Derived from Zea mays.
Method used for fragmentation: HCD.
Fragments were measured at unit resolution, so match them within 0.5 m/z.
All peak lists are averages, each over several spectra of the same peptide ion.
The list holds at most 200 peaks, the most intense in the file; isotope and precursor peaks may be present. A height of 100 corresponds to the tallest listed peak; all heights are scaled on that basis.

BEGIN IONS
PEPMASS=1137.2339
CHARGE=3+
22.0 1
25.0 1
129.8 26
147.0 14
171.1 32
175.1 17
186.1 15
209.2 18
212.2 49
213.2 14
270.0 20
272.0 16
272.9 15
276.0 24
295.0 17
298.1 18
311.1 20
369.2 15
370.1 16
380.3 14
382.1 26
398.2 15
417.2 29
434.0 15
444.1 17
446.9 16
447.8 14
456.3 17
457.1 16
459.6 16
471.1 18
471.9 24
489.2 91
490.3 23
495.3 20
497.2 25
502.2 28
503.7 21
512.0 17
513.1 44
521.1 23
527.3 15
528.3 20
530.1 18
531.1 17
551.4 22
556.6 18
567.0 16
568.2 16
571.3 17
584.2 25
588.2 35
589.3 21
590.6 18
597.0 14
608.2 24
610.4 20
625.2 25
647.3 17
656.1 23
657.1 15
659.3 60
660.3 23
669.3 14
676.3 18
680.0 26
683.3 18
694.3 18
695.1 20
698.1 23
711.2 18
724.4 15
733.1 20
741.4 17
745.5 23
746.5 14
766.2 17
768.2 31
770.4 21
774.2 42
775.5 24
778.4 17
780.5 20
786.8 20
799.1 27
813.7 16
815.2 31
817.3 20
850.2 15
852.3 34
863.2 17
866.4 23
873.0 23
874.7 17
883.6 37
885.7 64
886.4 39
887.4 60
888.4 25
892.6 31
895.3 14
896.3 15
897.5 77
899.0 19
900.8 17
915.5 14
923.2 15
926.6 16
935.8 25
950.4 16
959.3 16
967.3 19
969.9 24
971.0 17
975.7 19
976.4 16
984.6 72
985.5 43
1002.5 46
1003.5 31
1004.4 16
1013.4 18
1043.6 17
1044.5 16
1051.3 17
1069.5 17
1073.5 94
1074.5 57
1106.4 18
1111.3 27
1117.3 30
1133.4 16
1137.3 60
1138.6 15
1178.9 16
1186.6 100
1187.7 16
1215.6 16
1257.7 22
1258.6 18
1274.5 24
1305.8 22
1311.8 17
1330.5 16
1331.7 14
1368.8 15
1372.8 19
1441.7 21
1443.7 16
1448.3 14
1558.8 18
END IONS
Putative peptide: ILSDN(deam)GSQGLSAAGGIPTPNWDALADIDAVGGVTR
Assignment confidence: 85%
Alternatives: ILSDNGSQGLSAAGGIPTPN(deam)WDALADIDAVGGVTR - 10%
Modifications: deamidation on N5
Formula: C146H233N41O53
Backbone bonds with an ion: 16 of 34
Explained peaks (top candidate): {"175.1": "y1", "276.0": "y2", "489.2": "y5", "490.3": "y5 isotope", "584.2": "b6-NH3", "588.2": "y6", "659.3": "y7", "660.3": "y7 isotope", "770.4": "b17^2+", "774.2": "y8", "885.7": "y17^2+", "887.4": "y9", "888.4": "y9 isotope", "926.6": "b20^2+", "935.8": "y18^2+", "984.6": "y19^2+", "1002.5": "y10", "1003.5": "y10 isotope", "1069.5": "y21^2+", "1073.5": "y11 or b11", "1133.4": "y23^2+", "1186.6": "y12", "1187.7": "y12 isotope", "1257.7": "y13", "1258.6": "y13 isotope", "1558.8": "y15"}